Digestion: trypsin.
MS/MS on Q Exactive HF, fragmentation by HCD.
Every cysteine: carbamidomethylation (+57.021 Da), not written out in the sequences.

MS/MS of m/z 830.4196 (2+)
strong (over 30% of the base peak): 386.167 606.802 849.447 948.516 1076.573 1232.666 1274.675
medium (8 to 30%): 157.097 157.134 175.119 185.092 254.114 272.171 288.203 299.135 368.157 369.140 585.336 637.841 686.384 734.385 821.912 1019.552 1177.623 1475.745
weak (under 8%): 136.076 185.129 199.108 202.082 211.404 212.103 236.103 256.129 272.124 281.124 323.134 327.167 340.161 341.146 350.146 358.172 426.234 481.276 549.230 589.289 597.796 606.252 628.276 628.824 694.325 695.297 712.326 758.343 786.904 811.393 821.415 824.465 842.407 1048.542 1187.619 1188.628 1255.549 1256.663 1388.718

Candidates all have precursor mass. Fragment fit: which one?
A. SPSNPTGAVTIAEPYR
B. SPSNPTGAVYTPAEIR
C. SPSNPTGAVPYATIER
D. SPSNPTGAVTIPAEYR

Option: B; peptide: SPSNPTGAVYTPAEIR. b and y ions with a match: 16 for A, 19 for B, 16 for C and 16 for D.

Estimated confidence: almost certain
Interpreted peaks:
* 175.12 = y1 +R
* 288.20 = y2 +I
* 585.34 = y5 +PAE
* 686.38 = y6 +T
* 849.45 = y7 +Y
* 948.52 = y8 +V
* 1019.55 = y9 +A
* 1076.57 = y10 +G
* 1177.62 = y11 +T
* 1274.68 = y12 +P
* 637.84 = y12^2
* 1388.72 = y13 +N
* 1475.75 = y14 +S
* 786.90 = y15^2 +P
* 185.09 = b2 +SP
* 272.12 = b3 +S
* 386.17 = b4 +N
* 712.33 = b8
* 811.39 = b9 +V
* 1256.66 = y12-H2O
* 254.11 = b3-H2O
* 368.16 = b4-H2O
* 369.14 = b4-NH3
* 695.30 = b8-NH3
* 157.10 = a2
* 358.17 = a4
* 821.42 = precursor-H2O^2
* 821.91 = precursor-NH3^2
* 199.11 = int(PT)
* 202.08 = int(SN)
* 212.10 = int(NP)
* 256.13 = int(PTG)
* 281.12 = int(PSN-H2O)
* 299.14 = int(PSN)
* 327.17 = int(PTGA)
* 426.23 = int(PTGAV)
* 136.08 = Y immonium